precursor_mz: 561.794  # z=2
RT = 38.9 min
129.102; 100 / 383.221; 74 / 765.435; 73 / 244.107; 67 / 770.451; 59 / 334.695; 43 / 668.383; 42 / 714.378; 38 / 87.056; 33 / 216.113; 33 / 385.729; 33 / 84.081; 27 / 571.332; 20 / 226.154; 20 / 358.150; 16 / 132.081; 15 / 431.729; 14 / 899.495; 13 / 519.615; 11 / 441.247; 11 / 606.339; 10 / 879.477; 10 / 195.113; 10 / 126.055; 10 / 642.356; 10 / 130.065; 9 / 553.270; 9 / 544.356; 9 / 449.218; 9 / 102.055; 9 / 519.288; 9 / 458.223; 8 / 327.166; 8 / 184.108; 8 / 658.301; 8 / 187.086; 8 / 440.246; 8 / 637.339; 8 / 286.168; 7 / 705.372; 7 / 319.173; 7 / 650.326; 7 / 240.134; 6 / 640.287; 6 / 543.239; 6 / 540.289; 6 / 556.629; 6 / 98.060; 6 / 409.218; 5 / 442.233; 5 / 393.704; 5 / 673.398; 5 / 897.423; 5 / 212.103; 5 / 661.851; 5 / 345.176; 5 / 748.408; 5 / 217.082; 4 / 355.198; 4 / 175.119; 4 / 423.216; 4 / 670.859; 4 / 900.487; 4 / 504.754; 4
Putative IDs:
#1 GWNPPPGNRK [medium]
Neutral mass: 1121.573 Da
Ions assigned: 84.081 [imm K-NH3], 87.056 [imm N], 129.102 [y1-H2O], 184.108 [internal NP-CO], 195.113 [internal PP], 212.103 [internal NP], 216.113 [a2], 244.107 [b2], 286.168 [y5(2+)], 334.695 [y6(2+)], 358.150 [b3], 383.221 [y7(2+)], 431.729 [y8-NH3(2+)], 440.246 [y8(2+)], 571.332 [y5], 668.383 [y6], 748.408 [y7-NH3], 765.435 [y7], 879.477 [y8]

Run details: Species listed for the study: Homo sapiens and Mus musculus. Digestion was done with trypsin. MS used: Q Exactive.